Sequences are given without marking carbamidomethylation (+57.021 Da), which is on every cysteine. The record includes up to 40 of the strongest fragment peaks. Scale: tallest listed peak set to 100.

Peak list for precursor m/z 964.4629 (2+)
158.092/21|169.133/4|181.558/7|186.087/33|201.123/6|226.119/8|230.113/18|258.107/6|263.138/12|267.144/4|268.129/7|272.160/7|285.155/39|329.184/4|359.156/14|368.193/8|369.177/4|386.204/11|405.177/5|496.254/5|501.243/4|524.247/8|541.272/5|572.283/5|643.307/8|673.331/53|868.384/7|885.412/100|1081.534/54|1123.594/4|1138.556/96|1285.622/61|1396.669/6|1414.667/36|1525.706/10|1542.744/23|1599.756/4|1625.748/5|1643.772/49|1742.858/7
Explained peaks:
a2: 158.092
b2: 186.087
internal VT: 201.123
internal TQ: 230.113
internal QE: 258.107
b3-H2O: 267.144
b3-NH3: 268.129
internal AVT: 272.160
b3: 285.155
internal VTQ: 329.184
internal TQE: 359.156
b4-H2O: 368.193
b4-NH3: 369.177
b4: 386.204
internal QEF: 405.177
b5-H2O: 496.254
y3: 501.243
y9++: 541.272
y4: 572.283
b6: 643.307
y5: 673.331
y7-NH3: 868.384
y7: 885.412
y9: 1081.534
y10: 1138.556
y11: 1285.622
y12-H2O: 1396.669
y12: 1414.667
y13-NH3: 1525.706
y14-H2O: 1625.748
y14: 1643.772
Sequences that fit:
* NAVTQEFGPVPDTARYY: very high, 99%
Modified residues: none
Formula: C87H126N22O28
Monoisotopic mass: 1926.9112 Da
Mass error: +0.0 ppm
Protein match: Aconitate hydratase, mitochondrial (ACO2, Q99798)
Residues: 634-650
Organism: Homo sapiens
Precursor neutral mass: 1926.911 Da
Termini: one end was not made by the enzyme
Order taken from the database: N1-A2, P9-V10, P11-D12, R15-Y17

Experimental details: The sample was sourced from Homo sapiens. The protein sample was treated with chymotrypsin for digestion. Instrument: Orbitrap Eclipse, HCD.